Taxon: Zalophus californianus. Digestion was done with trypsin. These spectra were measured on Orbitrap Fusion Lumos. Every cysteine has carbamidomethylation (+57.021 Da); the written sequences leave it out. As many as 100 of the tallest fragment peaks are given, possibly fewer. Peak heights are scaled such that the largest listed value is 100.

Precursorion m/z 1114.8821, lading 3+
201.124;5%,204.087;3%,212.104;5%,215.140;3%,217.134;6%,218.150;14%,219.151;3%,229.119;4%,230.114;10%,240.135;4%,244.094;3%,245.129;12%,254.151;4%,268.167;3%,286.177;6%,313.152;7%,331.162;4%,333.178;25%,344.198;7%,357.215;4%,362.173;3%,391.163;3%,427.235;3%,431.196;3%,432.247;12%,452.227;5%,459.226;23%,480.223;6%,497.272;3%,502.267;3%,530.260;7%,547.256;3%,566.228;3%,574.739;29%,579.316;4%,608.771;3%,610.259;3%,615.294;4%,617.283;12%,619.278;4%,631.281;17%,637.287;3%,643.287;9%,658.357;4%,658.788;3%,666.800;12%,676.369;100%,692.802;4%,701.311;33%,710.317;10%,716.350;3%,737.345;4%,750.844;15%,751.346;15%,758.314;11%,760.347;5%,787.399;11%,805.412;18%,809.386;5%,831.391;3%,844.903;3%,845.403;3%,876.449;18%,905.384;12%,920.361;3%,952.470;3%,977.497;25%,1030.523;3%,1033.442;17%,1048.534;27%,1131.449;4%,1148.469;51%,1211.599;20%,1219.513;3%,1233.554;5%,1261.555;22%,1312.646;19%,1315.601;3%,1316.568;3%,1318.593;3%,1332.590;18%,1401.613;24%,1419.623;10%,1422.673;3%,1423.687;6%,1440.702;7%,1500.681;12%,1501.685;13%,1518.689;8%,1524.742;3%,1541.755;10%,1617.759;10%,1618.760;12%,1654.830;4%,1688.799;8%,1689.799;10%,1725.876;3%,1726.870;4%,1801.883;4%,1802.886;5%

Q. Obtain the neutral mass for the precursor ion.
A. Neutral mass = 3 × (m/z − 1.00728) = 3341.624 Da.

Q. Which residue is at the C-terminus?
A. Lysine (K).

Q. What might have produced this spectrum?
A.
1. VENHYDFQDIASVVALTQTYATAEPFVDAK (high, 99%)

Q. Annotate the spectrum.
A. {"a2": 201.124, "internal TQ-H2O": 212.104, "internal LT": 215.140, "internal PF-CO": 217.134, "y2": 218.150, "b2": 229.119, "internal TQ": 230.114, "internal EN": 244.094, "internal PF": 245.129, "internal SVV-H2O": 268.167, "internal SVV": 286.177, "internal TQT-H2O": 313.152, "internal TQT": 331.162, "y3": 333.178, "internal PFV": 344.198, "internal ASVV": 357.215, "internal FVD": 362.173, "internal DFQ": 391.163, "y4": 432.247, "a4": 452.227, "internal PFVD": 459.226, "b4": 480.223, "internal PFVDA": 530.260, "b9-NH3(2+)": 566.228, "b9(2+)": 574.739, "y5": 579.316, "a5": 615.294, "b10(2+)": 631.281, "b5": 643.287, "y6-H2O": 658.357, "b11(2+)": 666.800, "y6": 676.369, "b12-H2O(2+)": 701.311, "b12(2+)": 710.317, "b13-H2O(2+)": 750.844, "b13-H2O(2+) M+1": 751.346, "b6": 758.314, "y7-H2O": 787.399, "y7": 805.412, "b14(2+)": 809.386, "b15(2+)": 844.903, "b15(2+) M+1": 845.403, "y8": 876.449, "b7": 905.384, "y9": 977.497, "y10-H2O": 1030.523, "b8": 1033.442, "y10": 1048.534, "b9-NH3": 1131.449, "b9": 1148.469, "y11": 1211.599, "a10": 1233.554, "b10": 1261.555, "y12": 1312.646, "b11": 1332.590, "b12-H2O": 1401.613, "b12": 1419.623, "y13-NH3": 1423.687, "y13": 1440.702, "b13-H2O": 1500.681, "b13-H2O M+1": 1501.685, "b13": 1518.689, "y14": 1541.755, "b14": 1617.759, "b14 M+1": 1618.760, "y15": 1654.830, "b15": 1688.799, "b15 M+1": 1689.799, "y16": 1725.876, "y16 M+1": 1726.870, "b16": 1801.883, "b16 M+1": 1802.886}